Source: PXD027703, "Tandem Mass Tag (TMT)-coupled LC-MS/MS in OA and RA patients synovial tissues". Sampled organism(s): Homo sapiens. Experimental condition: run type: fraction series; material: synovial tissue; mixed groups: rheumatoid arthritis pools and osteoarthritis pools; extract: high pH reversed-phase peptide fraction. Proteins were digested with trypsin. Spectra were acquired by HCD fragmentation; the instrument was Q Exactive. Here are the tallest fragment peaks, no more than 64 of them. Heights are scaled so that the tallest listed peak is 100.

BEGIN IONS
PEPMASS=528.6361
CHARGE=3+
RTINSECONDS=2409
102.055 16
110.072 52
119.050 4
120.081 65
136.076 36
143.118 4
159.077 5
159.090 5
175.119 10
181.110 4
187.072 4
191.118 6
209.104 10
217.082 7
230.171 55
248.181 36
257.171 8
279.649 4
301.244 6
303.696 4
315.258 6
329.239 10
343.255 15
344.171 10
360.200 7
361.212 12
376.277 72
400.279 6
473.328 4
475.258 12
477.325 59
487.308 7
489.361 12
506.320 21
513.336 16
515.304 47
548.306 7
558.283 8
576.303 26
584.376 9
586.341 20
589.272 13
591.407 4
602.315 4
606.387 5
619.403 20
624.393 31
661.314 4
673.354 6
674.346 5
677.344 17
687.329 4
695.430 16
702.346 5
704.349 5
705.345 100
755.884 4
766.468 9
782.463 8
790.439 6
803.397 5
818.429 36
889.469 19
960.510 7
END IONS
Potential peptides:
1. (tmt)-MNTELAAFTK(tmt) (99%)
Calculated monoisotopic mass: 1582.8795 Da
Mass error: +4.4 ppm
Explained intensity: 53%
Organism: Homo sapiens
Order not fixed by the main ion series: none
What each peak is:
  102.055 Imm-E
  120.081 Imm-F
  230.171 tag ion
  303.696 y3-H2O^2+
  361.212 b1
  376.277 y1
  475.258 b2
  477.325 y2
  548.306 a3
  576.303 b3
  606.387 y3-H2O
  624.393 y3
  687.329 b4-H2O
  695.430 y4
  705.345 b4
  766.468 y5
  790.439 a5
  818.429 b5
  889.469 b6
  960.510 b7